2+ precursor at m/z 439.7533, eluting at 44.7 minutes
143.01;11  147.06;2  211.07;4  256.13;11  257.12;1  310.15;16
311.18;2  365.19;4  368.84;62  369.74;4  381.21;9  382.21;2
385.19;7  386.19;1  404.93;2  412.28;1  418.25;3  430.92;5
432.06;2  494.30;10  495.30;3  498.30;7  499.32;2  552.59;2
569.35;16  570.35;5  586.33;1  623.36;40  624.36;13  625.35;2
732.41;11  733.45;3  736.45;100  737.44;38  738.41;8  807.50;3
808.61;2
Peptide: AAIELAYK
Reliability: very high
Elemental formula: C41H67N9O12 | Monoisotopic mass: 877.4909 Da | Mass error: +1.3 ppm | Share of listed intensity explained: 91% | Backbone bonds with an ion: 7 of 7 | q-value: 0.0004 | Residues the ladder does not order: none
Annotation: 736.45 -> y6+, 368.84 -> y6++, 623.36 -> y5+, 737.44 -> y6+ isotope, 569.35 -> b6+, 310.15 -> y2+, 624.36 -> y5+ isotope, 256.13 -> b3+, 732.41 -> b7+, 143.01 -> b2+, 494.30 -> y4+, 381.21 -> y3+, 385.19 -> b4+, 498.30 -> b5+, 430.92 -> precursor-H2O++, 570.35 -> b6+ isotope, 495.30 -> y4+ isotope, 733.45 -> b7+ isotope, 807.50 -> y7+, 147.06 -> y1+, 499.32 -> b5+ isotope, 382.21 -> y3+ isotope, 808.61 -> y7+ isotope, 386.19 -> b4+ isotope

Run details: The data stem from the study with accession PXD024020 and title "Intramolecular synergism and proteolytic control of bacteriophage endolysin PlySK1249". Species in the dataset: Streptococcus agalactiae FSL S3-026 and Streptococcus dysgalactiae subsp. equisimilis SK1249. Peptidoglycan digests were filtered (5 kDa) and C18-desalted; gel bands and FASP-digested fractions were trypsin-digested. Nano-LC C18 reversed phase, data-dependent HCD on Q Exactive Plus or Orbitrap Fusion. The digesting enzyme was trypsin. Fragment m/z values are accurate only to about 0.5.